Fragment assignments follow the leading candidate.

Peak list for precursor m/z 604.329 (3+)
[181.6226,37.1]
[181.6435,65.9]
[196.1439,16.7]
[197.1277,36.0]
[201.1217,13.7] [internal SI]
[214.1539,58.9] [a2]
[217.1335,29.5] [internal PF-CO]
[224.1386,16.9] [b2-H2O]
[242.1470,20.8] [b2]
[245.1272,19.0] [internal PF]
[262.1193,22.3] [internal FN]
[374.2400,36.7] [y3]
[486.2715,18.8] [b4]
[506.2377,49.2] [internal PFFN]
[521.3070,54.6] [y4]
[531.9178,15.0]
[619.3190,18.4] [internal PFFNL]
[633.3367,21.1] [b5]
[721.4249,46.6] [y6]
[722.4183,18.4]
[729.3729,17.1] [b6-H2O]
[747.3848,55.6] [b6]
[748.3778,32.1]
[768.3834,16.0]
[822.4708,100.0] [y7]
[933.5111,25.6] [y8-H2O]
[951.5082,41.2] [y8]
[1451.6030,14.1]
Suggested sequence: QIPFFNLETSIFNLK (confidence 0.99)
Modified residues: none
Formula: C87H131N19O23
Monoisotopic mass: 1809.9665 Da
Explained intensity: 73%
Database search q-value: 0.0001
Source protein: Phosphatidylinositol 3-kinase VPS34 (VPS34, P22543)
Residues: 119-133
Organism: Saccharomyces cerevisiae
Precursor neutral mass: 1809.965 Da
Residues whose order the peaks leave open: Q1-I2, P3-F4, S10-I11, N13-K15

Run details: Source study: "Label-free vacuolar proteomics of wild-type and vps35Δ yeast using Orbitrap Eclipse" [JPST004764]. Taxonomy: Saccharomyces cerevisiae. The sample: strain: BY4741; material: isolated vacuoles; genotype: vps35 deletion; time: stationary phase. Protein cleavage by trypsin. Recorded with HCD fragmentation (instrument: Orbitrap Eclipse).